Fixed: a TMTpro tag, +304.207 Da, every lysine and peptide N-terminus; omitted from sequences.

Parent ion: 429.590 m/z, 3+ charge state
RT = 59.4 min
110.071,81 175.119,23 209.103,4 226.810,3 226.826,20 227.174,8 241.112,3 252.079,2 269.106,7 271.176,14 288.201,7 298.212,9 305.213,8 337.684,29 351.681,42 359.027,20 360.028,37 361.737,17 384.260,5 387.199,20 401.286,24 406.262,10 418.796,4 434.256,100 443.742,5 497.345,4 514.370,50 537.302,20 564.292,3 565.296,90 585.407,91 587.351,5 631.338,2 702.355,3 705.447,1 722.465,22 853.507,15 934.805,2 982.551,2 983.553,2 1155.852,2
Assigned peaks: y1 175.119, y2 288.201, y3 401.286, y4 514.370, y5 585.407, y6 722.465, y6 2+ 361.737, y7 853.507, b1 434.256, b2 565.296, b3 702.355, b3 2+ 351.681, b4 2+ 387.199, b5 2+ 443.742, y2-NH3 271.176, y3-NH3 384.260, y4-NH3 497.345, a1 406.262, a2 537.302, internal HA 209.103, internal LL 227.174, internal MH-CO 241.112, internal MH 269.106, internal ALL 298.212, H immonium 110.071, whole tag 305.213
Sequence: EMHALLLR
P(correct): 99%
PTMs: only the fixed ones; Molecular formula: C51[13C]7H100N14[15N]2O14S; Theoretical neutral mass: 1285.7501 Da; Backbone bonds with an ion: 7 of 7; Protein: chorismate mutase (Bd0925, Q6MPD2); Position in protein: 17-24; Taxon: Bdellovibrio bacteriovorus; Observed mass: 1285.748 Da; Order taken from the database: none

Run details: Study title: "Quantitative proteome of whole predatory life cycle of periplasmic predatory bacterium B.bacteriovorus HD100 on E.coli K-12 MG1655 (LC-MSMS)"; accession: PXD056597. The sample was prepared from Bdellovibrio bacteriovorus HD100. Sample details: strain: HD100 and K-12 MG1655; material: cell pellet; genotype: wild type; medium: Ca/HEPES buffer. Enzymatic digestion was performed using trypsin. Instrument: Orbitrap Fusion Lumos.